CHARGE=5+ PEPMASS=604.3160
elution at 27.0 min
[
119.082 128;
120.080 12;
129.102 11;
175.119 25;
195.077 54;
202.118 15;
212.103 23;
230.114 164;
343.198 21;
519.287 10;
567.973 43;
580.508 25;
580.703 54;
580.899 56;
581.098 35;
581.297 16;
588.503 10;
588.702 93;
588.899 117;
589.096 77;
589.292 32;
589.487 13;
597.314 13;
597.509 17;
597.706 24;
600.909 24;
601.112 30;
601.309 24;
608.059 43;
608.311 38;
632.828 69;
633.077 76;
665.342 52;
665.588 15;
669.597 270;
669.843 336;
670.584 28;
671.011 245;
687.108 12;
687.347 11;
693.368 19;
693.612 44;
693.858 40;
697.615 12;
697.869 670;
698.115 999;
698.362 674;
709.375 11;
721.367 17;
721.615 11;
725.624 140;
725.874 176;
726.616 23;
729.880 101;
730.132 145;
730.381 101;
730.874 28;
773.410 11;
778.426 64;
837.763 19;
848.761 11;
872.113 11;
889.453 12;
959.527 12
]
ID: TQLFVFRDHGDREMGLRPELTSSVAR
Confidence: highly likely
Other contenders: none
PTMs: none; Molecular formula: C130H209N41O40S; Bonds covered: 9 of 25; Source protein: Histidine--tRNA ligase (hisS, P60921); Position in protein: 59-84; Species: Methanococcus maripaludis
Assignments: 120.08 = imm. F | 175.12 = y1 | 202.12 = a2 | 212.10 = b2-H2O | 230.11 = b2 | 343.20 = b3 | 519.29 = y5 | 567.97 = y15+++ | 600.91 = precursor-NH3^5 | 601.11 = precursor-NH3^5 iso1 | 601.31 = b10++ | 671.01 = y18+++ | 773.41 = y14++ | 959.53 = y9

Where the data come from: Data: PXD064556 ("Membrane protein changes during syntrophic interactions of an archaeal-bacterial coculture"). Organisms in this study: Nitratidesulfovibrio vulgaris str. Hildenborough and Methanococcus maripaludis S2. Sample details: treatment: monoculture; material: whole cells; medium: CCMA medium, anaerobic, 37 °C; time: stationary phase. Protease used: trypsin. MS instrument: Orbitrap Exploris 480 | fragmentation: HCD.